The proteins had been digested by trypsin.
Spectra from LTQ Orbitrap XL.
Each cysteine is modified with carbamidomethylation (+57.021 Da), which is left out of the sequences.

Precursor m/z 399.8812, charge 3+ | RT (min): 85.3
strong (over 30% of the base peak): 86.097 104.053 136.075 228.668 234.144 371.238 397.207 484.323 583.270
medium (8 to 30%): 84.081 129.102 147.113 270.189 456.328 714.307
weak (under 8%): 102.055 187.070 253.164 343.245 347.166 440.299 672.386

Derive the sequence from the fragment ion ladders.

Precursor (3+) at m/z 399.8812: neutral mass 1196.622 Da.

y fragments, read from the C-terminus, starting with one water and one proton (19.018):
y1 147.113: +128.095 = K
y2 234.144: +87.031 = S
y3 397.207: +163.063 = Y
y 583.270: +186.063 = a gap, perhaps W, or A + D, or E + G
y 714.307: +131.037 = M
How far from the last y ion to MH+? 483.32 = a stretch of undetermined residues

b series, read from the N-terminus, beginning at a proton (1.007):
b2 270.189: +269.182 = a gap, perhaps L/I + R
b3 371.238: +101.049 = T
b4 484.323: +113.085 = L/I
b6 672.386: +188.063 = a gap, perhaps G + M, or S + T

From b 672.386, y 583.270 and the neutral mass: 57.02 = G
From b 672.386, y 397.207 and the neutral mass: 129.04 = E

These singly charged ions give only part of the sequence: <269.182>TLMGEYSK. I and L are not distinguished.

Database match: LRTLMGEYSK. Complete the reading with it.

The gap of 269.182 is LR, calculated 269.185.
The whole peptide comes to 1196.622 Da, against 1196.622 measured.

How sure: confident
Peak identities: immonium K-NH3 = 84.081; immonium L/I = 86.097; immonium E = 102.055; immonium M = 104.053; y1-H2O = 129.102; immonium Y = 136.075; y1 = 147.113; GE internal = 187.070; y2 = 234.144; b2-NH3 = 253.164; b2 = 270.189; a3 = 343.245; b3 = 371.238; y3 = 397.207; a4 = 456.328; b4 = 484.323; y5 = 583.270; b6 = 672.386; y6 = 714.307